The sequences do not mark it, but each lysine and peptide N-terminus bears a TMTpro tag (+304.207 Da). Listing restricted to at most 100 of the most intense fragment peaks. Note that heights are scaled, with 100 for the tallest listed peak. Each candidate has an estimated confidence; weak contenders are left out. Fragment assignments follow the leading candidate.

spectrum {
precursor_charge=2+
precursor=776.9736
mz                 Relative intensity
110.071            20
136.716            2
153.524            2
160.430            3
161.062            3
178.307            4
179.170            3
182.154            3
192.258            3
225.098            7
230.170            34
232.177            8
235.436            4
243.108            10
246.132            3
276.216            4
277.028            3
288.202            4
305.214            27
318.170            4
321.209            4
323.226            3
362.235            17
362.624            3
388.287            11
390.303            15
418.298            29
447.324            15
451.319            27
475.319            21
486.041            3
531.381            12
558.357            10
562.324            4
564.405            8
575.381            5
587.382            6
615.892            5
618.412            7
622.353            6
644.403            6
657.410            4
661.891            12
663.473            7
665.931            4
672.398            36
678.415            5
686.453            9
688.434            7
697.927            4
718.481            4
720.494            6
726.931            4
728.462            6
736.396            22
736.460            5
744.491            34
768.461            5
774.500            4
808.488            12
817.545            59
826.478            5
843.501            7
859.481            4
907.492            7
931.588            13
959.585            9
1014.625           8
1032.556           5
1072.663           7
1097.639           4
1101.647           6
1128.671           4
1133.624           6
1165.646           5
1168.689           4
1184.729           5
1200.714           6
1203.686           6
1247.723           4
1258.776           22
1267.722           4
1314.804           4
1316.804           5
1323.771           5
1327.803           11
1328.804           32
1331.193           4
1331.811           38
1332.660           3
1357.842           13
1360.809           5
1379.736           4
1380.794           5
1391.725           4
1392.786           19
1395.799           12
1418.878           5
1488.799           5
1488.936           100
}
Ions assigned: 305.214 intact tag, 362.235 b1, 447.324 a2, 475.319 b2, 558.357 b3-CH4SO, 622.353 b3, 661.891 b7^2, 663.473 y3, 672.398 b4-CH4SO, 720.494 y4, 736.396 b4, 768.461 parent-NH3^2, 817.545 y5, 826.478 b6-CH4SO, 931.588 y6, 1014.625 y7-CH4SO, 1258.776 b7-CH4SO, 1357.842 b8-CH4SO
Putative peptide: GLM[+15.9949]NPGKVL (confidence 0.99)
Modifications: oxidation on M3; Elemental formula: C57[13C]14H123N13[15N]4O18S; Monoisotopic mass: 1551.9304 Da; Precursor error: +1.5 ppm; Share of listed intensity explained: 29%; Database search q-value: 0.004; Residues whose order the peaks leave open: V8-L9

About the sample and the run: The sample comes from Mus musculus. Conditions of this sample: strain: C57BL/6J; genotype: wild type; mixed in run: ages 6, 15, 24 and 30 months. Cleavage enzyme: trypsin. Measured on Orbitrap Fusion Lumos.